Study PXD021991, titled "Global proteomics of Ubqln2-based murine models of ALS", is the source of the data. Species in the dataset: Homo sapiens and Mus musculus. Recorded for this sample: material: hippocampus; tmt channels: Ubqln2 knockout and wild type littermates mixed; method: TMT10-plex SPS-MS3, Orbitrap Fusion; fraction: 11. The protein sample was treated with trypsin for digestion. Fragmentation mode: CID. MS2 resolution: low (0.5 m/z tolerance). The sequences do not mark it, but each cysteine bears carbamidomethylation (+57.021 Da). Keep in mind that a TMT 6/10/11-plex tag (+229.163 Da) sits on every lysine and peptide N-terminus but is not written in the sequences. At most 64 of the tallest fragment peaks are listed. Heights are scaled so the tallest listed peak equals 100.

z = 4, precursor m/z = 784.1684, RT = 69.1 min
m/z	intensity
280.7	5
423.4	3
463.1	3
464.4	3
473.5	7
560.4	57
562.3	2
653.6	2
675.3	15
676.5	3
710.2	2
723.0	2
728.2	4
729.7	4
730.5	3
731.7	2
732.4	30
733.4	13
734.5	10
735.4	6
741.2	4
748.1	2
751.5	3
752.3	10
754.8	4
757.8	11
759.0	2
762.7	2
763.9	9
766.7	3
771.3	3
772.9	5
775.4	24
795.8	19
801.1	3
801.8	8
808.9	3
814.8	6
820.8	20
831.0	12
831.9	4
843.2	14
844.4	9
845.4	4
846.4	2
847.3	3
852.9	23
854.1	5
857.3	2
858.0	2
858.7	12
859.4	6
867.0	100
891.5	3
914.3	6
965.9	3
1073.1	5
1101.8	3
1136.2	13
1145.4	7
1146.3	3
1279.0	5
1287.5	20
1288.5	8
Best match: TQEKPEGTETTAPTTNGSLGDPSK [0.99]
Mods: only the fixed ones
Elemental formula: C124[13C]12H224N31[15N]3O49
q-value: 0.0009
Protein: LIM and cysteine-rich domains protein 1 (Lmcd1, Q8VEE1)
Protein positions: 214-237
Residues whose order the peaks leave open: T1-T11, P13-N16, P22-K24
Fragment ions: [(867.0, "b12²⁺"), (560.4, "y3"), (732.4, "y5"), (1287.5, "b21²⁺ or y11-H2O"), (675.3, "y4"), (1136.2, "b18-H2O²⁺"), (733.4, "y5 iso1"), (831.0, "b11²⁺"), (1145.4, "b18²⁺"), (1073.1, "b16²⁺"), (1101.8, "b17²⁺")]